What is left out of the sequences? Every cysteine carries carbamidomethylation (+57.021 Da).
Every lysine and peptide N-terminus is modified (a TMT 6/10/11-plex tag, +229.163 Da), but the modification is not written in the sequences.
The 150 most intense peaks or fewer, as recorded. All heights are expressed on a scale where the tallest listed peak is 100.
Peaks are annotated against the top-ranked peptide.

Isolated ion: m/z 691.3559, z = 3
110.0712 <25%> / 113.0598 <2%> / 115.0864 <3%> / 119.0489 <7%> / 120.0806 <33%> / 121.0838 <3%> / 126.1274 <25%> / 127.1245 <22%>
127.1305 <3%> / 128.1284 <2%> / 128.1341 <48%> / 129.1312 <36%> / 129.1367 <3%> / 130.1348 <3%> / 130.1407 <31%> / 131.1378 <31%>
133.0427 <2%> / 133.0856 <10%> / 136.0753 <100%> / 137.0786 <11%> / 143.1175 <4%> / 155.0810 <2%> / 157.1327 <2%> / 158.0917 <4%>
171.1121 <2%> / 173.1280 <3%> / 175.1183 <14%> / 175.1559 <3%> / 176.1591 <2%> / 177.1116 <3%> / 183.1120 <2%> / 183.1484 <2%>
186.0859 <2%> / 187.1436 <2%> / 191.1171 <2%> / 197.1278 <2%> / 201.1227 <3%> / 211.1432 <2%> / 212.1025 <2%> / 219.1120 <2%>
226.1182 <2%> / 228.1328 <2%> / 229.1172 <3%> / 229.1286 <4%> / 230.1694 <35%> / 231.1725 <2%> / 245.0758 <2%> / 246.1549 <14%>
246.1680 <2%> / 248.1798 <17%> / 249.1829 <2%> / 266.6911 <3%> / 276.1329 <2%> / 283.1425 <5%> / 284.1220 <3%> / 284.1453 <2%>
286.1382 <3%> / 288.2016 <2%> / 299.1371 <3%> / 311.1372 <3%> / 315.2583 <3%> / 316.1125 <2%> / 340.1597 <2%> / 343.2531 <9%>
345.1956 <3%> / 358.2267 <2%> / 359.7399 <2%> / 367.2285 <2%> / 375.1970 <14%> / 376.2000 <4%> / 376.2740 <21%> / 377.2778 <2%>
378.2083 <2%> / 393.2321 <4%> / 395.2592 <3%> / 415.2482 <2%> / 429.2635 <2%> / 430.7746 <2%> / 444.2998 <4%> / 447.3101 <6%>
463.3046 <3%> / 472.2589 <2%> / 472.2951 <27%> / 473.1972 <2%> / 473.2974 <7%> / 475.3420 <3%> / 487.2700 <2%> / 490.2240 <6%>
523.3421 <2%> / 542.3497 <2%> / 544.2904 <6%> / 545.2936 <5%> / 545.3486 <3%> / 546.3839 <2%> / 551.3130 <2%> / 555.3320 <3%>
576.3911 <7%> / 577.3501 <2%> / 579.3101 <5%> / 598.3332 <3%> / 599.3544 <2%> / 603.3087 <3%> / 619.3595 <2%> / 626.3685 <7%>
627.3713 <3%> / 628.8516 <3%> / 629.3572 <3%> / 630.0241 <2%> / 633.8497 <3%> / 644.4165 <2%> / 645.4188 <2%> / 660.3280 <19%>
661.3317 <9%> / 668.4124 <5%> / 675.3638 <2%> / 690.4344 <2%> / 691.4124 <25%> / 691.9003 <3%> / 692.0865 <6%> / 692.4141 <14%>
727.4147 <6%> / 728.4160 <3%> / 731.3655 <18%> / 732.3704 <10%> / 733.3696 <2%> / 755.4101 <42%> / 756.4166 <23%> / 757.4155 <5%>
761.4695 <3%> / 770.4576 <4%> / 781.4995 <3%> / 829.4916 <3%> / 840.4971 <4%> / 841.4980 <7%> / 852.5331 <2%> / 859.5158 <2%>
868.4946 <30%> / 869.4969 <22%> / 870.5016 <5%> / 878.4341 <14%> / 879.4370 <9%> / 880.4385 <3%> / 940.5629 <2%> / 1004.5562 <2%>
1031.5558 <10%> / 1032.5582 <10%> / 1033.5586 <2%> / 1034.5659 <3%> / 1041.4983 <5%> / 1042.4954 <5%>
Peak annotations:
mz,ion
175.1183,y1
246.1549,y2
375.1970,y3
490.2240,y4
603.3087,y5
660.3280,y6
731.3655,y7
878.4341,y8
1041.4983,y9
343.2531,b1
472.2951,b2
626.3685,b4
755.4101,b5
868.4946,b6
1031.5558,b7
158.0917,y1-NH3
229.1286,y2-NH3
473.1972,y4-NH3
315.2583,a1
444.2998,a2
727.4147,a5
840.4971,a6
143.1175,internal GI-CO
155.0810,internal PG
171.1121,internal GI
191.1171,internal FA-CO
201.1227,internal ID-CO
219.1120,internal FA
229.1172,internal ID
245.0758,internal DE
276.1329,internal FAG
283.1425,internal YF-CO
284.1220,internal EPG
286.1382,internal GID
311.1372,internal YF
316.1125,internal DEA
120.0806,imm. F
136.0753,imm. Y
230.1694,intact tag
126.1274,reporter
127.1245,reporter
127.1305,reporter
128.1284,reporter
128.1341,reporter
129.1312,reporter
129.1367,reporter
130.1348,reporter
130.1407,reporter
131.1378,reporter
121.0838,imm. F 13C
137.0786,imm. Y 13C
231.1725,intact tag 13C
284.1453,internal YF-CO 13C
376.2000,y3 13C
473.2974,b2 13C
627.3713,b4 13C
661.3317,y6 13C
728.4160,a5 13C
732.3704,y7 13C
733.3696,y7 13C2
756.4166,b5 13C
757.4155,b5 13C2
869.4969,b6 13C
870.5016,b6 13C2
879.4370,y8 13C
880.4385,y8 13C2
1032.5582,b7 13C
1033.5586,b7 13C2
1042.4954,y9 13C
Peptide: LEPGELYYFAGIDEAR
Confidence: very strong
Chemical formula: C93[13C]4H143N20[15N]O29
Theoretical neutral mass: 2071.0465 Da
Precursor mass error: -0.3 ppm
Matched intensity: 72%
Bond coverage: 14 of 15
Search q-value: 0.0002

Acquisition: The enzyme used for digestion was trypsin.